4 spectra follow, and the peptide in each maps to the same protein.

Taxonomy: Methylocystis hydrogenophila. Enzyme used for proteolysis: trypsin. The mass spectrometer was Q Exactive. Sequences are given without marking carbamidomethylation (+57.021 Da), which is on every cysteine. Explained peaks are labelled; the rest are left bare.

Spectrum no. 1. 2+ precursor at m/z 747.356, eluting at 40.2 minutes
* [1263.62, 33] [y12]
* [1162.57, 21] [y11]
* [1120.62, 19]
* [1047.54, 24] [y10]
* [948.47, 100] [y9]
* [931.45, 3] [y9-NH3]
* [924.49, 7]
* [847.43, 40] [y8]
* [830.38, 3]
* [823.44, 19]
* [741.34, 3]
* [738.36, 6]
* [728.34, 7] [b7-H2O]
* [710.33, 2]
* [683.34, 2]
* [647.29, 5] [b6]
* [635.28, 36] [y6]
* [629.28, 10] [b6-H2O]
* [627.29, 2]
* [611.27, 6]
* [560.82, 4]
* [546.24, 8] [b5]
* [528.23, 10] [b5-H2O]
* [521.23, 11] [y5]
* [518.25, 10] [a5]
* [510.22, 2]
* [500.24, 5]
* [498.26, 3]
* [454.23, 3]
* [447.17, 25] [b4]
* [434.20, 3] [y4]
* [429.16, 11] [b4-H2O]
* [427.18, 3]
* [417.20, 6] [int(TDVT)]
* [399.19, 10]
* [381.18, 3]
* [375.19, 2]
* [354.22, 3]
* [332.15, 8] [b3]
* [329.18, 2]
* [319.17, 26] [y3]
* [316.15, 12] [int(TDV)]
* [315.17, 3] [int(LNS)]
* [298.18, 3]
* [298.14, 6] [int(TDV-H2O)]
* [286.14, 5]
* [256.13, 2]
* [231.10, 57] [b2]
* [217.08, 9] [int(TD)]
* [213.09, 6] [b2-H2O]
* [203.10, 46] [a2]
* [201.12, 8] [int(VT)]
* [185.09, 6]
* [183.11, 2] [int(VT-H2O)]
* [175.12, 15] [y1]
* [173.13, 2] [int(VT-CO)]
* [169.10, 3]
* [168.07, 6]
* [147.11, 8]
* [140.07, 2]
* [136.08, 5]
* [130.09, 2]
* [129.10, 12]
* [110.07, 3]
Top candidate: TETDVTVLNSDGSR
P(correct): 99%

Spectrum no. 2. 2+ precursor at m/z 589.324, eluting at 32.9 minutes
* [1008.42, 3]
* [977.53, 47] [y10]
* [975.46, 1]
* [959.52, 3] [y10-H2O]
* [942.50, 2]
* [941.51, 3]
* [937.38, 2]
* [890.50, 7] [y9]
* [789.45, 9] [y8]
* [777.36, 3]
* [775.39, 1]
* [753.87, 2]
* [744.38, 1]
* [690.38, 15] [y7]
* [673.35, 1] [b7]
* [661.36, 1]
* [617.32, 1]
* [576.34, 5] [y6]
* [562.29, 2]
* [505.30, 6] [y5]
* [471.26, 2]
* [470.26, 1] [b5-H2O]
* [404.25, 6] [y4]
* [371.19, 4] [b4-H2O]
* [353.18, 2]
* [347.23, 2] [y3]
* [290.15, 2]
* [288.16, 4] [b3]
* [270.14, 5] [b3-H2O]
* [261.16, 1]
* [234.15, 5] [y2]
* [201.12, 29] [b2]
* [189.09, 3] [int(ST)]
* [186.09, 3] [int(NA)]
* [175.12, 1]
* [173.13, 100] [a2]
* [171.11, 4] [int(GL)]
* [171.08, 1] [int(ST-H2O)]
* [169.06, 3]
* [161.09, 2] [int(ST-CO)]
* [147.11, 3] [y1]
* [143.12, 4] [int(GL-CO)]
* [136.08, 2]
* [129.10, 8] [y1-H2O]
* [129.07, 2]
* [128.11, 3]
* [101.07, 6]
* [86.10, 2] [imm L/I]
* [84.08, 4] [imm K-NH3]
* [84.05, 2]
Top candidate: TVSTVNATGLSK
P(correct): 99%

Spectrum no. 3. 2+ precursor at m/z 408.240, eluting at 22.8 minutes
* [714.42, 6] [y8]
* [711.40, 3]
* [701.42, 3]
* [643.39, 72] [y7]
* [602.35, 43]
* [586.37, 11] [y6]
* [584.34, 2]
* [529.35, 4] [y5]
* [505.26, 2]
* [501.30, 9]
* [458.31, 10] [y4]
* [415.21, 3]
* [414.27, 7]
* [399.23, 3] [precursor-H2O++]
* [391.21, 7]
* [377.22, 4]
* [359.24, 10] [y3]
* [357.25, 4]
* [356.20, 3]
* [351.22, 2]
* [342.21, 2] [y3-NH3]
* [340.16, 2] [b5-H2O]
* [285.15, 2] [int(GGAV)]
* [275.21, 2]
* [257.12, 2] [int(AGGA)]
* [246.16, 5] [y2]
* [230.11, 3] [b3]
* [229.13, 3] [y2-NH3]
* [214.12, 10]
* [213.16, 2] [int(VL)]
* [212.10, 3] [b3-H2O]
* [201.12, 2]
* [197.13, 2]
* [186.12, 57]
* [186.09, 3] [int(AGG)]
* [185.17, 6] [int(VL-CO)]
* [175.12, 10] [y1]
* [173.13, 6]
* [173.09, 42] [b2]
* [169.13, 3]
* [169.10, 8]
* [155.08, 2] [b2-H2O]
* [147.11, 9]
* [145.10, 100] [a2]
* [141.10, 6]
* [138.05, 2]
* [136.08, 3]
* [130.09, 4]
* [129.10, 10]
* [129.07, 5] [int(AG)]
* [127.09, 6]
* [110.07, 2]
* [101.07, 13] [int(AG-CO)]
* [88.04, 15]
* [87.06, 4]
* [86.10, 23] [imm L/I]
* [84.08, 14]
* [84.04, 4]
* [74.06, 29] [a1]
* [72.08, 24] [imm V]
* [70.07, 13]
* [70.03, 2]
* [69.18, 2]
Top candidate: TAGGAVLAR
P(correct): 99%
Another precursor seems to contribute: NVTSGPLK (2+, m/z 408.23): y1 147.11 | b2 214.12 | y3 357.25 | y4 414.27 | y5 501.30 | y6 602.35 | y7 701.42

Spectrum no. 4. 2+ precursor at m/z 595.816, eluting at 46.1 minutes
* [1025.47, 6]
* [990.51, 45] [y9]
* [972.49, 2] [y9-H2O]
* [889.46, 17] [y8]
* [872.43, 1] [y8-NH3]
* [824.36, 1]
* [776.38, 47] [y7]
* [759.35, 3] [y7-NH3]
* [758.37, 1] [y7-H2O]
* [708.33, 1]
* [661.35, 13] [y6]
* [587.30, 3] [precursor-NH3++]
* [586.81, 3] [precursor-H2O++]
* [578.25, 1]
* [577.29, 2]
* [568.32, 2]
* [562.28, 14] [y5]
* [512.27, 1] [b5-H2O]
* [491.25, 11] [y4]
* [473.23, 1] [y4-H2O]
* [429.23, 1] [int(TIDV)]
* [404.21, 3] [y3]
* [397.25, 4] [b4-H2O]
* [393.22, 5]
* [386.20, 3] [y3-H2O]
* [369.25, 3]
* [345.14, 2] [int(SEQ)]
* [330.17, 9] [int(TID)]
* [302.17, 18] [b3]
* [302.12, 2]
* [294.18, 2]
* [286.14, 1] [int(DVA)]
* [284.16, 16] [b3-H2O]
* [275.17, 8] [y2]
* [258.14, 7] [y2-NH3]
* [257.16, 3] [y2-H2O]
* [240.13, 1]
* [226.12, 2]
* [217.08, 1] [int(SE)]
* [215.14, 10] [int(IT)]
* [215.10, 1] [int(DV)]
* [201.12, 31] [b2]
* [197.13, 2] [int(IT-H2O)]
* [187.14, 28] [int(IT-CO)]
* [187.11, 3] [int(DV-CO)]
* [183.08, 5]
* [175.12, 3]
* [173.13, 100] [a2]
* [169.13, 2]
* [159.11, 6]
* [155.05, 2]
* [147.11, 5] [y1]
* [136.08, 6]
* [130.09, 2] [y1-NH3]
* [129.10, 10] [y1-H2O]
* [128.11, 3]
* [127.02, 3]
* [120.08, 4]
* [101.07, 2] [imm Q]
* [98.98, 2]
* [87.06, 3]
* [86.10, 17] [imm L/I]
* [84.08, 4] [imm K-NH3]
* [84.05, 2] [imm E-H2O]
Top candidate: SITIDVASEQK
P(correct): 99%

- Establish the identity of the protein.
  DUF4214 domain-containing protein (EHO51_00090, A0A3G8M069, Methylocystis rosea).